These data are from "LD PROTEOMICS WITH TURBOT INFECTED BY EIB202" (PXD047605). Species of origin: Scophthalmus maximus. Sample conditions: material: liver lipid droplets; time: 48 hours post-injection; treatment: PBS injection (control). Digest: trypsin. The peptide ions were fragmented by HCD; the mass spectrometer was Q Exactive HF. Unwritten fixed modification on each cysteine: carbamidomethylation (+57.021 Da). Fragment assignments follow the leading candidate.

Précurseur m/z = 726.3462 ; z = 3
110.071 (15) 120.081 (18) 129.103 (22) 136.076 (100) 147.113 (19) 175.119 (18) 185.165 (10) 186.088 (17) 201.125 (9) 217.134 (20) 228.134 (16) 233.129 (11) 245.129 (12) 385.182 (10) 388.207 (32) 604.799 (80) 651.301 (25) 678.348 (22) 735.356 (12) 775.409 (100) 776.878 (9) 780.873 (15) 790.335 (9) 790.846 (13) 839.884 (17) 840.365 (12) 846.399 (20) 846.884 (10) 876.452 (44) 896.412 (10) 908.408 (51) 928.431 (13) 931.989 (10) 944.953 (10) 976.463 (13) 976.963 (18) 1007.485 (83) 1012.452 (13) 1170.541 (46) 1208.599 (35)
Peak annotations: {"110.071": "imm(H)", "120.081": "imm(F)", "136.076": "imm(Y)", "175.119": "y1", "185.165": "a2", "388.207": "y6^2+", "651.301": "b12^2+", "678.348": "y5", "735.356": "y12^2+", "775.409": "y6", "876.452": "y7", "908.408": "b9", "1007.485": "b10", "1170.541": "b11"}
Top candidate: VIGEHGDAEVYMTPQDFIR
Confidence: 90%
Lower-ranked matches: none
Matched intensity: 56% | Bonds covered: 8 of 18 | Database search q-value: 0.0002